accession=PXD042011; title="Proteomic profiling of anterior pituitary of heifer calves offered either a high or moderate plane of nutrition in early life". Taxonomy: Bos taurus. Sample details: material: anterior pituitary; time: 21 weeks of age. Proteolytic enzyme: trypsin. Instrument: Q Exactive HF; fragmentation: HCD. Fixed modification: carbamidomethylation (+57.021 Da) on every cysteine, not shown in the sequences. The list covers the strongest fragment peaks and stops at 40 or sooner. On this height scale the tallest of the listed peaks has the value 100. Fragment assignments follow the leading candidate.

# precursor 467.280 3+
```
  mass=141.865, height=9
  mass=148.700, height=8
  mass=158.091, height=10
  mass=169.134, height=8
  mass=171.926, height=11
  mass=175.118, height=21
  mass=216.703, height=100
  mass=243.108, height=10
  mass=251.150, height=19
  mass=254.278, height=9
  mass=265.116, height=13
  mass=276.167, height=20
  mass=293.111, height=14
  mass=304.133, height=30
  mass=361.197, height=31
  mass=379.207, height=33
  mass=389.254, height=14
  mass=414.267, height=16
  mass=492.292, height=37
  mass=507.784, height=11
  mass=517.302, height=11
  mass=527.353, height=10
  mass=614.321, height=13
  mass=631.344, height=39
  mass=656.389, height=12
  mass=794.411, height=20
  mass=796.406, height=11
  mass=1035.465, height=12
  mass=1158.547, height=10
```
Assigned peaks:
158.09,y1-NH3
175.12,y1
276.17,y2
389.25,y3
414.27,b4
517.30,y4
527.35,b5
614.32,y5-NH3
631.34,y5
656.39,b6
Best match: KLTALEINQITR
Confidence: 0.99
Modifications: none; Molecular formula: C61H110N18O19; Intensity explained: 30%; Bond coverage: 8 of 11; From protein: WD repeat-containing protein 35 (WDR35, A0A3Q1LWP8); Location: 516-527; Species: Bos taurus; Residues the ladder does not order: K1-A4